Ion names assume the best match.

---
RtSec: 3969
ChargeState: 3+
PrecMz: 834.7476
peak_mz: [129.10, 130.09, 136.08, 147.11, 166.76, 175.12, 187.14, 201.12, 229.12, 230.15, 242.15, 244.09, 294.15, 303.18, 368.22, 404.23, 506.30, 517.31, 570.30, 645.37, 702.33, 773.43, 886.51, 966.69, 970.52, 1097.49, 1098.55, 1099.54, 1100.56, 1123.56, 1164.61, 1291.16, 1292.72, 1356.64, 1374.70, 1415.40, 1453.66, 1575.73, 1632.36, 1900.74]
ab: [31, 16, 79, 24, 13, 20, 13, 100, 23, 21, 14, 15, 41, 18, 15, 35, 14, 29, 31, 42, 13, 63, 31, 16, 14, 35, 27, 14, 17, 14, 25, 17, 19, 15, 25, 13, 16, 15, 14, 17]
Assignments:
Y immonium 136.08
y1 175.12
a2 201.12
b2 229.12
int(IQ) 242.15
int(NE) 244.09
y3 303.18
y4 404.23
y5 517.31
y6 645.37
y7 773.43
y8 886.51
b10 1097.49
y10 1164.61
b13 1453.66
Interpretation: DITATNHTNEIQDYLQQLTGAR
Confidence: 0.99
Modified residues: none
Molecular formula: C105H168N32O39
Calculated monoisotopic mass: 2501.2146 Da
Bonds covered: 11 of 21
Species: Homo sapiens
Measured neutral mass: 2501.221 Da
Residues whose order the peaks leave open: D1-I2, T3-E10, I11-Q12, G20-A21

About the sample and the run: The sample analysed here came from Homo sapiens. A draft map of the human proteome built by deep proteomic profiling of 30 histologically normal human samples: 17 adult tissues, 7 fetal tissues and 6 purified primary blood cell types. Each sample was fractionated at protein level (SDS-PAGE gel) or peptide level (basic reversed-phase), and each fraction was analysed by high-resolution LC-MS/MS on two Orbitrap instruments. Conditions of this sample: clinical group: histologically normal; time: adult; material: B cells; extract: basic reversed-phase peptide fractionation; method: basic reversed-phase fractionation, LTQ Orbitrap Velos; fraction: 13. The technique used to fragment the peptides was HCD.